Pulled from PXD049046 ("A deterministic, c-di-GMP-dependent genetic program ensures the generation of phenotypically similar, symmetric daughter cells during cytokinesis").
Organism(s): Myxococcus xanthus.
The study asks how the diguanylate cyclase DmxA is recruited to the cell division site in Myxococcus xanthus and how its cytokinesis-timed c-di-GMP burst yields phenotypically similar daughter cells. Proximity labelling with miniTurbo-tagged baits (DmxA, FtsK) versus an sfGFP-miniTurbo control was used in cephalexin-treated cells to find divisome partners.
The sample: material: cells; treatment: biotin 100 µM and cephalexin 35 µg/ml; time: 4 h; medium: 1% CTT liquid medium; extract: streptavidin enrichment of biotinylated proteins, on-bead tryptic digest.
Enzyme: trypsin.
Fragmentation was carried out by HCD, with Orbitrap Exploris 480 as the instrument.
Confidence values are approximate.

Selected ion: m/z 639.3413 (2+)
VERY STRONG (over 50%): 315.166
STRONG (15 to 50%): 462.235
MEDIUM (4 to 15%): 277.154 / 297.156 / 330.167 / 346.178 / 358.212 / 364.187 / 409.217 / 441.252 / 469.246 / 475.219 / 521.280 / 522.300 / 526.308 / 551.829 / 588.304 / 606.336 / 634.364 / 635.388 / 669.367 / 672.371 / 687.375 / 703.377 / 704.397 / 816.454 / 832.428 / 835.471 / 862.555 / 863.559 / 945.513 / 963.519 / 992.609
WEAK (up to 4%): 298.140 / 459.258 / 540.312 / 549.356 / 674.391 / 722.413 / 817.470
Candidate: YLSIEPLFPAQ
Posterior probability: 99%
Other candidates: none
Chemical formula: C62H92N12O17 | Calculated monoisotopic mass: 1276.6703 Da | Measured neutral mass: 1276.668 Da | Order taken from the database: Y1-L2, I4-E5, P6-L7, P9-Q11
Fragment ions: 315.166 -> y3+, 462.235 -> y4+, 672.371 -> y6+, 277.154 -> b2+, 364.187 -> b3+, 816.454 -> b7+, 963.519 -> b8+, 297.156 -> y3-H2O+, 298.140 -> y3-NH3+, 346.178 -> b3-H2O+, 459.258 -> b4-H2O+, 588.304 -> b5-H2O+, 945.513 -> b8-H2O+, 330.167 -> SIE internal, 358.212 -> PLF internal